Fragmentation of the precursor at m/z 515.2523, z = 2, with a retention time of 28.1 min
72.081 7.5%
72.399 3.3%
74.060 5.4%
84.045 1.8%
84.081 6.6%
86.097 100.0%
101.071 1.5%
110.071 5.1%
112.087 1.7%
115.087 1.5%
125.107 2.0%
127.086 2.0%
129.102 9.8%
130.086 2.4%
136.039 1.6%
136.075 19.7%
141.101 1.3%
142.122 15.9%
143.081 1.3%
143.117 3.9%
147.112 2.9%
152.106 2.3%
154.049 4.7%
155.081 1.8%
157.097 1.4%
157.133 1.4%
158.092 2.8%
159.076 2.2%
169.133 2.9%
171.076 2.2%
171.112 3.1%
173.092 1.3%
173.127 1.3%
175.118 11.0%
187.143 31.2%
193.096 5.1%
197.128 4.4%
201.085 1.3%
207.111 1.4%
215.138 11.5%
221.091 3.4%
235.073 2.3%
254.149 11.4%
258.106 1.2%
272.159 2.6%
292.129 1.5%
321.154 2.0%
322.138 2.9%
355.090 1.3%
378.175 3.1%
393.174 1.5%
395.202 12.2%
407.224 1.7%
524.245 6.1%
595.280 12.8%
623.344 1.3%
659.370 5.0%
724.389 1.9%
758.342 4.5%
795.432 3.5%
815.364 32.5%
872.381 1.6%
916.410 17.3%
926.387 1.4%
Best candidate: ITGYAEGYR
Estimated probability: 99%
Also possible: none in contention
Molecular formula: C46H68N12O15; Precursor error: -2.6 ppm; Bonds covered: 7 of 8; Protein match: Uncharacterized protein (NITMOv2_1725, A0A0K2GB22); Residues: 300-308; Taxon: Nitrospira moscoviensis; Measured neutral mass: 1028.490 Da
Matched peaks:
immonium T: 74.060
immonium E-H2O: 84.045
immonium L/I: 86.097
immonium R-NH3: 112.087
immonium Y: 136.075
y1-NH3: 158.092
internal TG: 159.076
internal AE-CO: 173.092
y1: 175.118
a2: 187.143
internal GY-CO: 193.096
b2-H2O: 197.128
internal AE: 201.085
b2: 215.138
internal GY: 221.091
b3-H2O: 254.149
internal AEG: 258.106
b3: 272.159
internal GYA: 292.129
y2-NH3: 321.154
internal TGY: 322.138
y3-NH3: 378.175
internal TGYA: 393.174
y3: 395.202
y4: 524.245
y5: 595.280
y6: 758.342
y7: 815.364
y8: 916.410

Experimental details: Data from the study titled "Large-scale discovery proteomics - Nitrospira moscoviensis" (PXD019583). This sample is of Nitrospira moscoviensis origin. Experimental condition: run type: fraction series; strain: M-1; genome: NZ_CP011801.1; material: cells; medium: NOB mineral salts medium with nitrite; setting: membrane bioreactor, steady state; extract: soluble protein fraction, high pH reversed-phase fractionated; fraction: high pH fraction 3. Peptides were generated by digestion with trypsin. Which instrument? Q Exactive.